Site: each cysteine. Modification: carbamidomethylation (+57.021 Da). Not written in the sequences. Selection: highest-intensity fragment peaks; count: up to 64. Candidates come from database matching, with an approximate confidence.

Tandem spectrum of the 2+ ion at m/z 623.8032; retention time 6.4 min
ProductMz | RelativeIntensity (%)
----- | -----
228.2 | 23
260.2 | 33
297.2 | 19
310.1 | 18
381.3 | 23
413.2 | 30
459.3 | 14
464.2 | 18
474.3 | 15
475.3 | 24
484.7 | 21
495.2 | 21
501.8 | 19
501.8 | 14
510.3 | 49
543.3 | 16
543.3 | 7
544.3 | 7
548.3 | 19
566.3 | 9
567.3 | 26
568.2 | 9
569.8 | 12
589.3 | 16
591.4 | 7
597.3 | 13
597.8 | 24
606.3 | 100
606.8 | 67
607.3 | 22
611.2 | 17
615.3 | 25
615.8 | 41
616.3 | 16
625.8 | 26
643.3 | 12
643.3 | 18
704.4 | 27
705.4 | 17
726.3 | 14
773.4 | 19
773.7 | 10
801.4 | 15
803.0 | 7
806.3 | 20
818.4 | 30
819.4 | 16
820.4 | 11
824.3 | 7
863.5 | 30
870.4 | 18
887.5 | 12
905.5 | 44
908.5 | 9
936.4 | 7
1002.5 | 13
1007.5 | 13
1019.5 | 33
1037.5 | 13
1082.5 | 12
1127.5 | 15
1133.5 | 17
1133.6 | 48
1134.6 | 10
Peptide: INNSNNDNTIK
Match confidence: 0.99
Theoretical neutral mass: 1245.5949 Da; Precursor mass error: -2.5 ppm; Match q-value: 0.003; From protein: Cystathionine beta-synthase (CYS4, P32582); Protein positions: 425-435; Taxon: Saccharomyces cerevisiae; Peptide ends: one end was not made by the enzyme; Order not fixed by the main ion series: N6-D7, N8-T9, I10-K11
Interpreted peaks: 260.2 y2 | 475.3 y4 | 704.4 y6 | 818.4 y7 | 905.5 y8 | 1019.5 y9 | 510.3 y9++ | 1133.6 y10 | 567.3 y10++ | 228.2 b2 | 543.3 b5 | 801.4 y7-NH3 | 887.5 y8-H2O | 1002.5 y9-NH3 | 1082.5 b10-H2O | 819.4 y7 isotope | 1134.6 y10 isotope

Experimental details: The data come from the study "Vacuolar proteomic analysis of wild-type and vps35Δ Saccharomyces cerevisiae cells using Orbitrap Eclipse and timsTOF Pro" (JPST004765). organism=Saccharomyces cerevisiae. Experimental condition: strain: BY4741; material: isolated vacuoles; genotype: wild type; time: stationary phase. Peptides were generated by digestion with trypsin. Fragment masses are of low resolution, good to about 0.5 m/z.